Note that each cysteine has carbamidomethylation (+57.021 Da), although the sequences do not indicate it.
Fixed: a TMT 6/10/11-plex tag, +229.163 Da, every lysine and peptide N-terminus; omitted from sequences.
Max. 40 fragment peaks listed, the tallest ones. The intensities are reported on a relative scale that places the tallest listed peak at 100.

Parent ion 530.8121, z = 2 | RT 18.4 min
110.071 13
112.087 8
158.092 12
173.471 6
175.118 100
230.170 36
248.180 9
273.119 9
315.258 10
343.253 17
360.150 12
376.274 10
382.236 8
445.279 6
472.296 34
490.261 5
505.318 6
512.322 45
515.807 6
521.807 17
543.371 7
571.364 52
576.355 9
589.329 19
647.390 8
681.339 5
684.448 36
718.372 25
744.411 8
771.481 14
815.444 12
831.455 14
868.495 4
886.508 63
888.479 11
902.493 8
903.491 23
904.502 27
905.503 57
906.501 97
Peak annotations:
  175.118 y1 +R
  490.261 y4 +ISD
  589.329 y5 +V
  718.372 y6 +E
  343.253 b1 +L
  472.296 b2 +E
  571.364 b3 +V
  684.448 b4 +I
  771.481 b5 +S
  886.508 b6 +D
  158.092 y1-17
  273.119 y2-17
  360.150 y3-17
  868.495 b6-18
  315.258 a1
  543.371 a3
  521.807 p-18^2
  112.087 imm R-17
  230.170 whole tag
Best match: LEVISDR (99%)
Molecular formula: C43[13C]4H82N11[15N]O15; Monoisotopic mass: 1059.6127 Da; Precursor error: -2.9 ppm; Intensity explained: 55%; Backbone bonds with an ion: 6 of 6; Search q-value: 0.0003; Protein's organism: Chaetomium thermophilum; Order taken from the database: none

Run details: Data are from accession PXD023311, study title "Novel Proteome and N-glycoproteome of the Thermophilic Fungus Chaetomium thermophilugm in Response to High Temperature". Source organism: Thermochaetoides thermophila. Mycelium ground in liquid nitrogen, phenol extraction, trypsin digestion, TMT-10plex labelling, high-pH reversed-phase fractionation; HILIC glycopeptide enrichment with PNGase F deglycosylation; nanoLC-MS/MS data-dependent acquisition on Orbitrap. Sample conditions: strain: CGMCC 3.17990; material: mycelium; medium: CCM medium; time: 3 days growth; temperature: 30, 50 and 55 °C mixed in one TMT set; fraction: 13. The sample was digested using trypsin. Mass spectrometer: Q Exactive Plus. Fragmentation method: HCD.